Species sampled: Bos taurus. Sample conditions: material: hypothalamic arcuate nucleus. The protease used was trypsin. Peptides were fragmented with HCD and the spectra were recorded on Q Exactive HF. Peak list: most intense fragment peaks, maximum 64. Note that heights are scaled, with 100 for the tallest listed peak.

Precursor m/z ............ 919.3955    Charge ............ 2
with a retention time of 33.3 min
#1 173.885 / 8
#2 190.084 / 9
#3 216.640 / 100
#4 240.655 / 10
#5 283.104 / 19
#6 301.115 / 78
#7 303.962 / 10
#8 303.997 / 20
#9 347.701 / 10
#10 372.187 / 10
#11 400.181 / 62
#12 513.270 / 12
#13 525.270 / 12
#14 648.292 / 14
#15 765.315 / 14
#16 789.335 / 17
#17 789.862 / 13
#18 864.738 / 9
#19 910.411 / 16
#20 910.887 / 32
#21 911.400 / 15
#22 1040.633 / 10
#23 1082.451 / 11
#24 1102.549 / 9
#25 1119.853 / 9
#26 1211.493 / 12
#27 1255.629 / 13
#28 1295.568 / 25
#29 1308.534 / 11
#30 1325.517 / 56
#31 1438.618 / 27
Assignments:
ion	m/z
b3-H2O	283.104
b3	301.115
a4	372.187
b4	400.181
b5	513.270
y6	765.315
b14^2	789.335
parent-H2O^2	910.411
parent-NH3^2	910.887
y9	1082.451
y10	1211.493
y11	1325.517
y12	1438.618
Top hit: DGQVINETSQ[Deamidated]HHDDLE
Posterior probability: 85%
PTMs: deamidation on Q10
Chemical formula: C74H112N22O33
Calculated monoisotopic mass: 1836.7762 Da
Precursor error: +0.1 ppm
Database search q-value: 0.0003
Taxon: Bos taurus
Observed mass: 1836.776 Da
Order not fixed by the main ion series: D1-Q3, T8-Q10, H11-D14, L15-E16